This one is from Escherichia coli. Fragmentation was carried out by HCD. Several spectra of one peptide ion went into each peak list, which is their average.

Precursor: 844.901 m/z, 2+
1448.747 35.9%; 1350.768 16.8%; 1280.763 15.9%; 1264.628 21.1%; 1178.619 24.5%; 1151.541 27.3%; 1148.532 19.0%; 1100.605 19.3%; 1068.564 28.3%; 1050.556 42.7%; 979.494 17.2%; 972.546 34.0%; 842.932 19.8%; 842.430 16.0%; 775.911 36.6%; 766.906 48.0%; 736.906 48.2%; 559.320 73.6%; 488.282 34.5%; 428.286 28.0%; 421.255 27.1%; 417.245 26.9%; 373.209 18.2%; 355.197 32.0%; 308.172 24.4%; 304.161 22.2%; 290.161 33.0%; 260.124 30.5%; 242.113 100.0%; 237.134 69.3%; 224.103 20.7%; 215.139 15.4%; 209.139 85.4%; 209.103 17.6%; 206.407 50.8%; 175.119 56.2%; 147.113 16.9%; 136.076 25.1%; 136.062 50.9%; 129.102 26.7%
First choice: CGGNLGTDGSVAYLFSK - toss-up
Explained peaks: {"147.11": "y1 +K", "129.10": "y1-H2O", "1068.56": "y10-H2O", "136.08": "imm Y"}